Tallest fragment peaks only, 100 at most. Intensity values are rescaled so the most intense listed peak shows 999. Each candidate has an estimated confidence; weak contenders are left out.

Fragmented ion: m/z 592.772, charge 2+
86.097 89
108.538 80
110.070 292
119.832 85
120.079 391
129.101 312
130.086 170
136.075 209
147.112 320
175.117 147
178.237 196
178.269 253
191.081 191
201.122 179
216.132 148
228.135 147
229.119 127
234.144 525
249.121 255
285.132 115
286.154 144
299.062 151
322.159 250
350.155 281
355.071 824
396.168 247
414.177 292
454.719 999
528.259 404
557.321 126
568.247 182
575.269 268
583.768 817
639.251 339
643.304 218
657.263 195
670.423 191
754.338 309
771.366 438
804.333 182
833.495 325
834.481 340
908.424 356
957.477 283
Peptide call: EFHQDFFSK
Conf.: high
Calculated monoisotopic mass: 1183.5298 Da | Matched intensity: 61% | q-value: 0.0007 | Neutral mass: 1183.529 Da
Labelled peaks: 454.719 -> y7(2+) | 583.768 -> precursor-H2O(2+) | 234.144 -> y2 | 771.366 -> y6 | 528.259 -> y8(2+) | 120.079 -> F immonium | 908.424 -> y7 | 639.251 -> b5-H2O | 147.112 -> y1 | 129.101 -> y1-H2O | 754.338 -> y6-NH3 | 414.177 -> b3 | 110.070 -> H immonium | 249.121 -> a2 | 322.159 -> y5(2+) | 396.168 -> b3-H2O | 643.304 -> y5 | 657.263 -> b5 | 804.333 -> b6 | 130.086 -> y1-NH3 | 216.132 -> y2-H2O | 285.132 -> FH internal

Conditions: Sample conditions: organism: Saccharomyces cerevisiae. Protein cleavage by trypsin. Fragmentation technique: HCD.